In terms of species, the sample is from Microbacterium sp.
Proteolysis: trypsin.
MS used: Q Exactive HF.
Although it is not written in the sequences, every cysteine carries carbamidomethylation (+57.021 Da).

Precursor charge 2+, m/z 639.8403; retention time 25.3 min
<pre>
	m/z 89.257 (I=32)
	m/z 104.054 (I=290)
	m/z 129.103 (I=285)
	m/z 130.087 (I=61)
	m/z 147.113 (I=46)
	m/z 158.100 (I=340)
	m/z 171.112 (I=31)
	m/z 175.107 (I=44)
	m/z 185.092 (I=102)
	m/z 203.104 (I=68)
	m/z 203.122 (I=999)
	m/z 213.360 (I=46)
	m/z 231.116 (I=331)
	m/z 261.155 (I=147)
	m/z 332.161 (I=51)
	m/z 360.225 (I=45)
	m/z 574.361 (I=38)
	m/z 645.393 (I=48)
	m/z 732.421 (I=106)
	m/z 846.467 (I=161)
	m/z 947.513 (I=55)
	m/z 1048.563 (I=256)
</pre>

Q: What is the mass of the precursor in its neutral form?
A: 1277.666 Da, which is the difference m/z − 1.00728 multiplied by 2.

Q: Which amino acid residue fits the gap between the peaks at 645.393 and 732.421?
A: The spacing of 87.028 matches serine (S), whose residue mass is 87.032.

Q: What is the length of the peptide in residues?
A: Length: 12 residues.

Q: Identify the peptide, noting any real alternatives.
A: MVTTNSATLVNK (99%)

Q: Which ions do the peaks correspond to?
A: immonium M 104.05, y1-H2O 129.10, y1-NH3 130.09, y1 147.11, internal TT-CO 175.11, internal TT-H2O 185.09, internal TT 203.10, a2 203.12, b2 231.12, y2 261.16, b3 332.16, y3 360.23, y5 574.36, y6 645.39, y7 732.42, y8 846.47, y9 947.51, y10 1048.56

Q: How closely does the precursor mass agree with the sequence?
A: The deviation from the calculated m/z of 639.8397 is +0.9 ppm.

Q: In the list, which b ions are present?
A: b2 and b3.